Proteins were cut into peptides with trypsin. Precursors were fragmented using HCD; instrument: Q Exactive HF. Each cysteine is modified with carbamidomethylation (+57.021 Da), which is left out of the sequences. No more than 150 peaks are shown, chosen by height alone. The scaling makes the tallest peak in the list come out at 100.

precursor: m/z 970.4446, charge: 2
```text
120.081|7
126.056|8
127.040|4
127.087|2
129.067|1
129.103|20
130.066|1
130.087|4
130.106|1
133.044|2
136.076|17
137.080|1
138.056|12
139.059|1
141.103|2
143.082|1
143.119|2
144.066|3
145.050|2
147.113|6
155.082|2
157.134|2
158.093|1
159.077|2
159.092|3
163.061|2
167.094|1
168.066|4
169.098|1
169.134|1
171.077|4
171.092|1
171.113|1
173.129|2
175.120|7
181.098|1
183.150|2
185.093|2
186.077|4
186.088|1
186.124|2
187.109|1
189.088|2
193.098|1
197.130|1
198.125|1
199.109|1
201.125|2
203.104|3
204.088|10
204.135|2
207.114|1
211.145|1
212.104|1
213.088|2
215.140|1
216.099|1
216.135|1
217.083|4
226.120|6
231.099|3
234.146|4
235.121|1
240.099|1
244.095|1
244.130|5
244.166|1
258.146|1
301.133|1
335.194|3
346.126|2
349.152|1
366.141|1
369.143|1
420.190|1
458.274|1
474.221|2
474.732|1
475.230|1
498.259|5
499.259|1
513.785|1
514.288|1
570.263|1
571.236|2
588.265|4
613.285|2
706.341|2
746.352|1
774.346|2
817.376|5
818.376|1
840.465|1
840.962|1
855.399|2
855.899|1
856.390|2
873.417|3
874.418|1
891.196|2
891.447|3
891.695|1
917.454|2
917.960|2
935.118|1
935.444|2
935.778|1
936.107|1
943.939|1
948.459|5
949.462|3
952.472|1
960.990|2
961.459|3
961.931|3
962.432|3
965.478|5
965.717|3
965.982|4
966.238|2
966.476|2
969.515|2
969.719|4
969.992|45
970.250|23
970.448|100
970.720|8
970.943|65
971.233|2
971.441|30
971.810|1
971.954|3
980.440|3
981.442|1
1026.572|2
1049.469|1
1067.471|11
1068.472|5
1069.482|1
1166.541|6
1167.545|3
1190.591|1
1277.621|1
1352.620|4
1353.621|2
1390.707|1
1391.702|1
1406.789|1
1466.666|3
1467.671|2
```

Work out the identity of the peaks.
147.113 -> y1 | 234.146 -> y2 | 335.194 -> y3 | 498.259 -> y4 | 613.285 -> y5 | 817.376 -> y7 | 980.440 -> y8 | 1067.471 -> y9 | 1166.541 -> y10 | 1352.620 -> y11 | 1466.666 -> y12 | 855.399 -> y14 2+ | 231.099 -> b2 | 346.126 -> b3 | 474.221 -> b4 | 588.265 -> b5 | 774.346 -> b6 | 873.417 -> b7 | 129.103 -> y1-H2O | 130.087 -> y1-NH3 | 216.135 -> y2-H2O | 1049.469 -> y9-H2O | 213.088 -> b2-H2O | 571.236 -> b5-NH3 | 856.390 -> b7-NH3 | 203.104 -> a2 | 746.352 -> a6 | 961.931 -> precursor-NH3 2+ | 970.448 -> precursor 2+ | 120.081 -> immonium F | 136.076 -> immonium Y | 159.092 -> immonium W | 130.106 -> y1-H2O iso1 | 137.080 -> immonium Y iso1 | 499.259 -> y4 iso1 | 818.376 -> y7 iso1 | 855.899 -> y14 2+ iso1 | 874.418 -> b7 iso1 | 962.432 -> precursor-NH3 2+ iso1 | 970.943 -> precursor 2+ iso1 | 971.441 -> precursor 2+ iso2 | 981.442 -> y8 iso1 | 1068.472 -> y9 iso1 | 1069.482 -> y9 iso2 | 1167.545 -> y10 iso1 | 1353.621 -> y11 iso1 | 1467.671 -> y12 iso1

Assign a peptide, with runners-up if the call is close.
TEDKNWVSYGFDYTSK
Est. probability: 99%

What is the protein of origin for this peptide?
NADH dehydrogenase [ubiquinone] 1 beta subcomplex subunit 11, mitochondrial (101739775, A0A8R2AL56), residues 46 to 61.

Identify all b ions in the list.
b2, b3, b4, b5, b6 and b7.